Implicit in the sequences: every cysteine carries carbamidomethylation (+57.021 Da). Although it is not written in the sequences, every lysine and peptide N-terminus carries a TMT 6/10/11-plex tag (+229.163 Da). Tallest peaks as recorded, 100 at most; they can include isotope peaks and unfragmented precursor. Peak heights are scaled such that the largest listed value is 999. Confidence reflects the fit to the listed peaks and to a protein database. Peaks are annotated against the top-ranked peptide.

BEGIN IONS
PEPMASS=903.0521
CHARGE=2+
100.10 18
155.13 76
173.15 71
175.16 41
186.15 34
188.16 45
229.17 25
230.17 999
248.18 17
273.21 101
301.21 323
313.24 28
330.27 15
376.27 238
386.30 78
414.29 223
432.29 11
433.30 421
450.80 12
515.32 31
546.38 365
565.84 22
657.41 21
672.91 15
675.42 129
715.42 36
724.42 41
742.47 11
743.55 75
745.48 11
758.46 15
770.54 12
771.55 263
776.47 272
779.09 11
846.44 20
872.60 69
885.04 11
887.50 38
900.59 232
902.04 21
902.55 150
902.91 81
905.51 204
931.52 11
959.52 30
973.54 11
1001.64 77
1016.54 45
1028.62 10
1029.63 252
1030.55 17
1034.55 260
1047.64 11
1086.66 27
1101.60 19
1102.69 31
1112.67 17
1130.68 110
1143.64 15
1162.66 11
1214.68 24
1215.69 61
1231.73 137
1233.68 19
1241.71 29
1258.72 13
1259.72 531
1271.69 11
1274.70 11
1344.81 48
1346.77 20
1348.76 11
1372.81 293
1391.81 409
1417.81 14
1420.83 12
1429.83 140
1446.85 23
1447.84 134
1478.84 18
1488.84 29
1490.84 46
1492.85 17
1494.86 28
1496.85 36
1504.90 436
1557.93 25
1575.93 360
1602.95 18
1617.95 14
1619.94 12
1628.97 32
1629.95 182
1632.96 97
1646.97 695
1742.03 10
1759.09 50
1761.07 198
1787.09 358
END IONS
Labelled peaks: 230.17 cleaved tag, 273.21 a1+, 301.21 b1+, 376.27 y1+, 386.30 a2+, 414.29 b2+, 433.30 y2+, 515.32 b5++, 546.38 y3+, 565.84 b6++, 657.41 y4-H2O+, 675.42 y4+, 715.42 b9++, 743.55 a3+, 758.46 y5-H2O+, 771.55 b3+, 776.47 y5+, 872.60 a4+, 887.50 y6-H2O+, 900.59 b4+, 905.51 y6+, 1001.64 a5+, 1016.54 y7-H2O+, 1029.63 b5+, 1034.55 y7+, 1102.69 a6+, 1112.67 b6-H2O+, 1130.68 b6+, 1231.73 a7+, 1241.71 b7-H2O+, 1259.72 b7+, 1344.81 a8+, 1372.81 b8+, 1391.81 y8+, 1429.83 b9+, 1504.90 y9+
Best match: AIKEETELGK
Estimated confidence: 99%
PTMs: only the fixed ones; Molecular formula: C72[13C]12H144N15[15N]3O24; Calculated monoisotopic mass: 1804.0914 Da; Explained intensity: 66%; Bond coverage: 9 of 9; Source protein: Adenylate kinase (adk, P65201); Protein's organism: Staphylococcus aureus; Observed mass: 1804.090 Da; Order taken from the database: none

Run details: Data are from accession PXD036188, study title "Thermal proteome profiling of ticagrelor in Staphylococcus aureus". Derived from Staphylococcus aureus. Conditions of this sample: tmt mix: ticagrelor doses and temperatures (2D thermal proteome profiling). The peptides come from proteins digested with trypsin. Instrument of acquisition: Q Exactive.